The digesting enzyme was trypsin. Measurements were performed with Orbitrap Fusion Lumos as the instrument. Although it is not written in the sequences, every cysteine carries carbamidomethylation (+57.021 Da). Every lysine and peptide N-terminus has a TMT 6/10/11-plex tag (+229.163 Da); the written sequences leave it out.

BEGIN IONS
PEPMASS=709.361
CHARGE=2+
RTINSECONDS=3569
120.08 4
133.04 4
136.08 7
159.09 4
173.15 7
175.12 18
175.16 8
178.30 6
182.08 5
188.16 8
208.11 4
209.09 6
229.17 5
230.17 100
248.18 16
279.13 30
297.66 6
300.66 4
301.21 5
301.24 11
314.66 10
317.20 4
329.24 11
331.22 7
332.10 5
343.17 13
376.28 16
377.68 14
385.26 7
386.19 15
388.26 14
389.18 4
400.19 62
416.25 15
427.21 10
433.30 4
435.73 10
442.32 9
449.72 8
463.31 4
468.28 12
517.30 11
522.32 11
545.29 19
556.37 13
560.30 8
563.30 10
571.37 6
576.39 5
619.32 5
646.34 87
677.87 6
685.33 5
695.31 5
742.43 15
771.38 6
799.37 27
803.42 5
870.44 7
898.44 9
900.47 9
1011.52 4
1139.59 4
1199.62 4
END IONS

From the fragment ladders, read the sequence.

With m/z 709.361 and charge 2+, the precursor has a neutral mass of 1416.707 Da.

b series read N-terminus first; origin at a proton (1.007):
b1 331.22: +330.21 = T with the terminal +229.16
b2 468.28: +137.06 = H
b4 685.33: +217.05 = tentatively C(+57.02) + G, order unknown
b5 799.37: +114.04 = N
b6 898.44: +99.07 = V
b7 1011.52: +113.08 = L/I
b8 1139.59: +128.07 = Q
The last b ion falls 260.11 short of MH+ minus water, which corresponds to tentatively L/I + M(+15.99), or P + Y, order unknown

What the steps support is TH[217.05]NVLQ[260.11]; they leave the rest open. Read L as L or I.

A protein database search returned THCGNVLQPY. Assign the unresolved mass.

C(+57.02)G weighs 217.052, for the gap of 217.05.
PY weighs 260.116, for the gap of 260.11.
Peptide mass: 1416.702 Da (calculated).

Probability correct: 0.99
Explained peaks:
182.08 y1
279.13 y2
331.22 b1
468.28 b2
685.33 b4
799.37 b5
400.19 b5 2+
898.44 b6
449.72 b6 2+
1011.52 b7
1139.59 b8
389.18 y3-H2O
771.38 a5
870.44 a6
332.10 CGN internal
133.04 imm C(cam)
136.08 imm Y
230.17 whole tag